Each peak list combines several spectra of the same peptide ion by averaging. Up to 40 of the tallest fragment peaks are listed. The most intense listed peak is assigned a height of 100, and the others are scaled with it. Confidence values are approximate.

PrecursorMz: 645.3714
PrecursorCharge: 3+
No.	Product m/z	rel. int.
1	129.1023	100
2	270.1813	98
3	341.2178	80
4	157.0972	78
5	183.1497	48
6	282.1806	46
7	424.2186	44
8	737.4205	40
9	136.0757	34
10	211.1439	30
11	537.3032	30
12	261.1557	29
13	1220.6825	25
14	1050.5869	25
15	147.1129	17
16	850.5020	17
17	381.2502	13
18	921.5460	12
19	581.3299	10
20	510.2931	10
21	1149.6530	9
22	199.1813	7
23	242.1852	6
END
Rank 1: [Carbamyl]-LIAYPIAVEALSLIYNK (confident, 99%)
Modifications: carbamylation on the N-terminus | Matched intensity: 99% | Bond coverage: 13 of 16 | Protein's organism: Escherichia coli | Residues whose order the peaks leave open: Y4-I6, S12-L13
Identified fragments:
129.1023  a1
136.0757  Imm-Y
147.1129  y1
157.0972  b1
183.1497  int. PI-CO
211.1439  int. PI
242.1852  a2
261.1557  y2
270.1813  b2
282.1806  int. PIA
341.2178  b3
381.2502  int. PIAV
424.2186  y3
510.2931  int. PIAVE
537.3032  y4
581.3299  int. PIAVEA
737.4205  y6
850.5020  y7
921.5460  y8
1050.5869  y9
1149.6530  y10
1220.6825  y11

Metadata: Source organism: Escherichia coli. Fragmentation | HCD.